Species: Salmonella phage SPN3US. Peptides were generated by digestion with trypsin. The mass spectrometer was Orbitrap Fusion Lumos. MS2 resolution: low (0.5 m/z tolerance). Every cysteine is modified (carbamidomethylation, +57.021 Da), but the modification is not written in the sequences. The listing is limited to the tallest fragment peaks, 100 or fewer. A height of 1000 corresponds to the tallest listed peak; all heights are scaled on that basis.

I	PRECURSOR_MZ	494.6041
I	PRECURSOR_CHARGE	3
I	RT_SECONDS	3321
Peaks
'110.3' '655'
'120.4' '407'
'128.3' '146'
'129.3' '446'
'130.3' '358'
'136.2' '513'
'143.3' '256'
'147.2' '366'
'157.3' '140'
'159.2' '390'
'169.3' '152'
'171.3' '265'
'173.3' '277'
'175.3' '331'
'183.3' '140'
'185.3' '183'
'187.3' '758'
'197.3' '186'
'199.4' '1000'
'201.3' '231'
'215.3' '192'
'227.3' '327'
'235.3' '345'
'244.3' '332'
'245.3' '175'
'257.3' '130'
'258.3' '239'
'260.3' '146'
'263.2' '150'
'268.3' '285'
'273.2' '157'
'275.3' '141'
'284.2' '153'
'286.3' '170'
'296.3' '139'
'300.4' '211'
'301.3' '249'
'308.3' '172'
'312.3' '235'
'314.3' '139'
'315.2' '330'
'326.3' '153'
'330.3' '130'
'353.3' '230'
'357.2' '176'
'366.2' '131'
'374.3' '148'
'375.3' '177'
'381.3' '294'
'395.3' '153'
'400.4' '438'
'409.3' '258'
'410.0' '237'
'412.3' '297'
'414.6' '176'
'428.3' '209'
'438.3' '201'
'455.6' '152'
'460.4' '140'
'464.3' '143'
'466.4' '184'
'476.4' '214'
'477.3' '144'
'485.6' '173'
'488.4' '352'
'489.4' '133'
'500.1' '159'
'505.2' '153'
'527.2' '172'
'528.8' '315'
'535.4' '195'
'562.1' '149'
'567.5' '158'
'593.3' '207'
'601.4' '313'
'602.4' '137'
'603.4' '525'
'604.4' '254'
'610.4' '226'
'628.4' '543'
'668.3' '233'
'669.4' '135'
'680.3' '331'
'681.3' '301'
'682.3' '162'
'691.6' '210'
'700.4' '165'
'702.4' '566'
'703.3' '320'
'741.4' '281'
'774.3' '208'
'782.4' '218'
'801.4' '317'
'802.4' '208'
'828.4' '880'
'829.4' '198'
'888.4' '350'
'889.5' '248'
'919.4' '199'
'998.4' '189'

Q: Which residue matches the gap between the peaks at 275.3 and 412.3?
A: A gap of 137.0 fits histidine (H), residue mass 137.1.

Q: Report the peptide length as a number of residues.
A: Its length is 14 residues.

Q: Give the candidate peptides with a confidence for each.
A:
- LLADAGISLTDHQK (0.99)

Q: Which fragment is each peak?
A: H immonium 110.3 | y1 147.2 | a2 199.4 | b2 227.3 | y2 275.3 | b4-H2O or y3-NH3 395.3 | y3 412.3 | b5-H2O 466.4 | y9^2 500.1 | y10^2 535.4 | y5-H2O 610.4 | y5 628.4 | y6 or b8 741.4 | y7 828.4 | y7 isotope 829.4

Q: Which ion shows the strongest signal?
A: For m/z 199.4, the assignment is a2: the first 2 residues (LL), charge 1+, minus CO.

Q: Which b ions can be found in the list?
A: b2.

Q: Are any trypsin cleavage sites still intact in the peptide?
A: No missed cleavages.